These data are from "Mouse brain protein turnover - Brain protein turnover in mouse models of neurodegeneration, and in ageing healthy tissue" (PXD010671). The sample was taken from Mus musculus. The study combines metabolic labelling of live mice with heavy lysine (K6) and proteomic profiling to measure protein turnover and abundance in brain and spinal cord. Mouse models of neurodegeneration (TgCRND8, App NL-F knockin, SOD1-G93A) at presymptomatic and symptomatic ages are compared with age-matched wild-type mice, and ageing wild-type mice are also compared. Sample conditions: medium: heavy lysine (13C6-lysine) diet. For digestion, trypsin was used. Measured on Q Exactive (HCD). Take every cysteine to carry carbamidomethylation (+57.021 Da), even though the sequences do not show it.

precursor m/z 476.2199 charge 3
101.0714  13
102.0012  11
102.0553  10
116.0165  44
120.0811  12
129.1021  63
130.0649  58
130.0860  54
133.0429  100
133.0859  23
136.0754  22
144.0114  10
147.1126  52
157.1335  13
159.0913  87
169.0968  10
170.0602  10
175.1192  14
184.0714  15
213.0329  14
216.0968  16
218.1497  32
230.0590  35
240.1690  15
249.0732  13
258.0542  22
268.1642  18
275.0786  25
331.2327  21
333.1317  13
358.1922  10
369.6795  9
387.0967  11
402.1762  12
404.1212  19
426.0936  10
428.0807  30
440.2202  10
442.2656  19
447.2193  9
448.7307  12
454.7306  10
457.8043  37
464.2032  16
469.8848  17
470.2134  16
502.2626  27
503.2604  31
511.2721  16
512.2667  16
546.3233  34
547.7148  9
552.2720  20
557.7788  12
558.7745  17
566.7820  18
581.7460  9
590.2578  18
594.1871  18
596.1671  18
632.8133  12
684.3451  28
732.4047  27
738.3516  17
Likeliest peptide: CNEPAVWSQLAK with an aluminium ion in place of three protons (+23.958 Da) (unlocalised) - 90%
Observed mass: 1425.638 Da
Interpreted peaks: Q immonium (101.0714) | y1-H2O (129.1021) | y1-NH3 (130.0860) | a1 (133.0429) | y1 (147.1126) | W immonium (159.0913) | y2 (218.1497) | b2-NH3 (258.0542) | int. PAV (268.1642) | b2 (275.0786) | y3 (331.2327) | y6-NH3 2+ (358.1922) | int. WSQ (402.1762) | b3 (428.0807) | y4-NH3 (442.2656) | prec-H2O 3+ (470.2134) | y5 (546.3233) | b5 (596.1671) | y6 (732.4047)